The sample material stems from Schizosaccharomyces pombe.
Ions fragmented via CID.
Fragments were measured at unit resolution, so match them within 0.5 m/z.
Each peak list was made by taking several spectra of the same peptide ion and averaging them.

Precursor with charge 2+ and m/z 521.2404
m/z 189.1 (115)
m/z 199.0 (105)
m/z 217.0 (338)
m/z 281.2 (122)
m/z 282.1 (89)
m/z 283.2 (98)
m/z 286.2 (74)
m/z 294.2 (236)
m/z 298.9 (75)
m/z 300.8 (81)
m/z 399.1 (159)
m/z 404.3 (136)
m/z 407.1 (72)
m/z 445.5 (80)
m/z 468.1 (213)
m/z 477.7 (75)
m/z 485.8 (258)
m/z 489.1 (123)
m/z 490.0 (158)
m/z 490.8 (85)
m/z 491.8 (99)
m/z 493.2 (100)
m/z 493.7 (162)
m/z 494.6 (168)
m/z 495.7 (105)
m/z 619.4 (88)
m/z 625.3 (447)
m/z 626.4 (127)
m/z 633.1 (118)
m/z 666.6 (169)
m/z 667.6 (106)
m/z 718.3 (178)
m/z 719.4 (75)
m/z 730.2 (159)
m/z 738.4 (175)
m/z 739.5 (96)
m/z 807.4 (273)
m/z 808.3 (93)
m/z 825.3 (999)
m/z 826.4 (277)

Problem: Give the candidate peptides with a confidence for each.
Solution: SESIESDFK - confident, 99%

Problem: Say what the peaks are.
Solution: y7 825.3; y5 625.3; b2 217.0; y7 M+1 826.4; y7-H2O 807.4; y2 294.2; y6 738.4; b4-H2O 399.1; b7-H2O 730.2; y5 M+1 626.4; b6 633.1; a2 189.1; b2-H2O 199.0; y6 M+1 739.5; y7-H2O M+1 808.3; y8 2+ 477.7; b3-H2O 286.2

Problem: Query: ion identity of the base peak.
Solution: m/z 825.3 is assigned as y7, that is, the last 7 residues (SIESDFK), charge 1+.

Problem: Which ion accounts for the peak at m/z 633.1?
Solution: mz=633.1; ion=b6; description=the first 6 residues (SESIES), charge 1+